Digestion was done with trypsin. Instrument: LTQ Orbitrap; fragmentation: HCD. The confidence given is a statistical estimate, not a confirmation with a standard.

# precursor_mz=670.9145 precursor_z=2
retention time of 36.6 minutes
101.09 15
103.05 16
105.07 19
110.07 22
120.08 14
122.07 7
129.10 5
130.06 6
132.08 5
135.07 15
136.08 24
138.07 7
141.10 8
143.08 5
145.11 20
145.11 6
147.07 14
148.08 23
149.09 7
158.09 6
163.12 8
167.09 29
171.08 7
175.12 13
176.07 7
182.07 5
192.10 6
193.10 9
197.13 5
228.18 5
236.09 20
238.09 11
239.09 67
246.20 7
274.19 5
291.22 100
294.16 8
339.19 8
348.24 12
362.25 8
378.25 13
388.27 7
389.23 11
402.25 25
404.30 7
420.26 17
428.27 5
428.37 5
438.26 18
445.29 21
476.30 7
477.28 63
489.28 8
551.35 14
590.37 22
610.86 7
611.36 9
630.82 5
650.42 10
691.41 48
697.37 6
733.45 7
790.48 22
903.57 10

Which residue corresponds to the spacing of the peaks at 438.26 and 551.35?
The two peaks differ by 113.09; this matches leucine or isoleucine (L/I), residue mass 113.08.

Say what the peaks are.
y1+ 291.22
y2+ 420.26
y3+ 477.28
y4+ 590.37
y5+ 691.41
y6+ 790.48
y7+ 903.57
b1+ 339.19
b2+ 438.26
b3+ 551.35
b4+ 650.42
y1-NH3+ 274.19
y2-H2O+ 402.25
b5-H2O+ 733.45
Imm-H 110.07

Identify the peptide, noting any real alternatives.
[+144.1021]-H[+57.0215]VLVTLGEK[+144.1021]
Posterior probability: 90%
Alternatives: none close

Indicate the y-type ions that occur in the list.
y1, y2, y3, y4, y5, y6 and y7.

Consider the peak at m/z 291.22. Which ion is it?
m/z 291.22 is y1+: the last residue (K), charge 1+.

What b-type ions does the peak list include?
b1, b2, b3 and b4.